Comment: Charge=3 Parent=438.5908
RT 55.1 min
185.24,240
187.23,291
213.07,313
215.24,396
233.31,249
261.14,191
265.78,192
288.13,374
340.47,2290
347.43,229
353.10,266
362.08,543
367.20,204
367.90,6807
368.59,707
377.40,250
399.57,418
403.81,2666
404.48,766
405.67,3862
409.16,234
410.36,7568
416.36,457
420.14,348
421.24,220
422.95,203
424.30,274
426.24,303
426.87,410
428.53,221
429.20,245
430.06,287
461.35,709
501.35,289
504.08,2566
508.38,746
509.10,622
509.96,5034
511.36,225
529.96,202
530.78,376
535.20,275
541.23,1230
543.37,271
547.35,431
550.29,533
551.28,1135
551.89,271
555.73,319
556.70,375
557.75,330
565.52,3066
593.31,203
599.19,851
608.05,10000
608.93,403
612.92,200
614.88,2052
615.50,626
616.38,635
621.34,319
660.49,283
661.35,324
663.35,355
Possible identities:
1) VLT[-18.0106]PDLYNKLR (confidence 0.90)
Chemical formula: C61H100N16O16
Precursor mass error: +0.2 ppm
Precursor neutral mass: 1312.751 Da
Ions assigned:
185.24,240 none
187.23,291 none
213.07,313 b2
215.24,396 none
233.31,249 none
261.14,191 none
265.78,192 none
288.13,374 y2
340.47,2290 y8^3+
347.43,229 none
353.10,266 none
362.08,543 none
367.20,204 none
367.90,6807 y9^3+
368.59,707 none
377.40,250 none
399.57,418 none
403.81,2666 y6^2+
404.48,766 none
405.67,3862 y10^3+
409.16,234 none
410.36,7568 none
416.36,457 y3
420.14,348 none
421.24,220 none
422.95,203 none
424.30,274 none
426.24,303 none
426.87,410 none
428.53,221 none
429.20,245 none
430.06,287 none
461.35,709 none
501.35,289 none
504.08,2566 none
508.38,746 b5
509.10,622 none
509.96,5034 y8^2+
511.36,225 none
529.96,202 none
530.78,376 none
535.20,275 none
541.23,1230 none
543.37,271 none
547.35,431 none
550.29,533 none
551.28,1135 y9^2+
551.89,271 none
555.73,319 none
556.70,375 none
557.75,330 none
565.52,3066 none
593.31,203 none
599.19,851 y10-H2O^2+ or y10-NH3^2+
608.05,10000 y10^2+
608.93,403 none
612.92,200 none
614.88,2052 none
615.50,626 none
616.38,635 none
621.34,319 b6
660.49,283 none
661.35,324 none
663.35,355 none

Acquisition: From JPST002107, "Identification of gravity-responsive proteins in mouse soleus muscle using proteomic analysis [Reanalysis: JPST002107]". The biological material was derived from Mus musculus. Conditions of this sample: strain: C57BL/6J; material: soleus muscle; treatment: hypergravity. The digesting enzyme was trypsin. The instrument used was LTQ Orbitrap Elite. Fragment tolerance: 0.5 m/z.